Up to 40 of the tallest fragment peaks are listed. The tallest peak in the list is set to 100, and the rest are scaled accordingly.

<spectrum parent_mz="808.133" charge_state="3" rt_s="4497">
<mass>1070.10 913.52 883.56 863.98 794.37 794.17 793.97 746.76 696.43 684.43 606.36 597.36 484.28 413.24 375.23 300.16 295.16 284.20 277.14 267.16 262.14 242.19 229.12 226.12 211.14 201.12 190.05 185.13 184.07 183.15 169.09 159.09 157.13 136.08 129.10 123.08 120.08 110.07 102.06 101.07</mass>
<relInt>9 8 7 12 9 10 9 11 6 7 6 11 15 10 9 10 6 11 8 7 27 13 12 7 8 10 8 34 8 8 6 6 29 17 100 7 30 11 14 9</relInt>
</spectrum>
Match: AIVEALVGKDMANQVKAPLVLKD
Confidence: 90%
Not ruled out: nothing close
Molecular formula: C108H188N28O32S
Calculated monoisotopic mass: 2421.3665 Da
Share of listed intensity explained: 44%
Bond coverage: 10 of 22
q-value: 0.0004
Neutral mass: 2421.377 Da
Interpreted peaks: {"Q immonium": 101.07, "E immonium": 102.06, "a2+": 157.13, "b2+": 185.13, "y2+": 262.14, "b3+": 284.20, "internal-VEA": 300.16, "y3+": 375.23, "b4+": 413.24, "b5+": 484.28, "b6+": 597.36, "y6+": 684.43, "b7+": 696.43, "y21+++": 746.76, "y16++": 863.98, "y8+": 883.56, "y17++": 913.52, "y20++": 1070.10}

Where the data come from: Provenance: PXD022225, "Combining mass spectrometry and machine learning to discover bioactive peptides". The sample under study is from Mus musculus. Recorded for this sample: material: brain; strain: C57BL/KS; genotype: Lepr db/+; health: lean control; time: age 15 weeks. These are peptides measured without any protease digest. Frag. method: HCD.